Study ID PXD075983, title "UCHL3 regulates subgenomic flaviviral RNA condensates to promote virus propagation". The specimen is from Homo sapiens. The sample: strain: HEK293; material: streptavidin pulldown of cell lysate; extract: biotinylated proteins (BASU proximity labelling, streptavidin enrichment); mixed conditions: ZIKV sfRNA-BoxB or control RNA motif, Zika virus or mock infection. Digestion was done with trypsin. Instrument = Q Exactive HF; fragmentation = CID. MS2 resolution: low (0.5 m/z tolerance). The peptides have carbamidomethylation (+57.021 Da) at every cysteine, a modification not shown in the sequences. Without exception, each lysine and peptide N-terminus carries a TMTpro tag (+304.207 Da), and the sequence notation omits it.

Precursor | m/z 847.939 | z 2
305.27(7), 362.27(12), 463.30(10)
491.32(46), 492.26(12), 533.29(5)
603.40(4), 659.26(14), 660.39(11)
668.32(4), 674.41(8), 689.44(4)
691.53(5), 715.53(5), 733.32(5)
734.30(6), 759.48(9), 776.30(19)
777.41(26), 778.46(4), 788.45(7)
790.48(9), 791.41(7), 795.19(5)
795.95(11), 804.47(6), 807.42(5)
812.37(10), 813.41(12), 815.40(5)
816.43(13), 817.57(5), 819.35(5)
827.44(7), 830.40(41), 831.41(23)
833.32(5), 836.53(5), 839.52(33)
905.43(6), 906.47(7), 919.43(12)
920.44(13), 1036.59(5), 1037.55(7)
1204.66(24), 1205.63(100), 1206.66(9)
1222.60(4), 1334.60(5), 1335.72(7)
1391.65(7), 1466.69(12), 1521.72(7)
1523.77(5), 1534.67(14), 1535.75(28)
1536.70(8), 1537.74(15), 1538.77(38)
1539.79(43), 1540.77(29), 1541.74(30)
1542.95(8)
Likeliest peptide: GEPAMESSQIVSR
Posterior probability: 99%
Other possibilities: none in contention
Intensity explained: 21%
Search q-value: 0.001
From protein: Pericentriolar material 1 protein (PCM1, Q15154)
Organism: Homo sapiens
Neutral mass: 1693.863 Da
Residues the ladder does not order: P3-A4, S8-I10, V11-R13
Peak assignments: y6 (689.44), y7 (776.30), y8 (905.43), y9 (1036.59), y11 (1204.66), b1 (362.27), b2 (491.32), b4 (659.26), b5 (790.48), b6 (919.43), b10 (1334.60), y7-17 (759.48), a2 (463.30), b2 iso1 (492.26)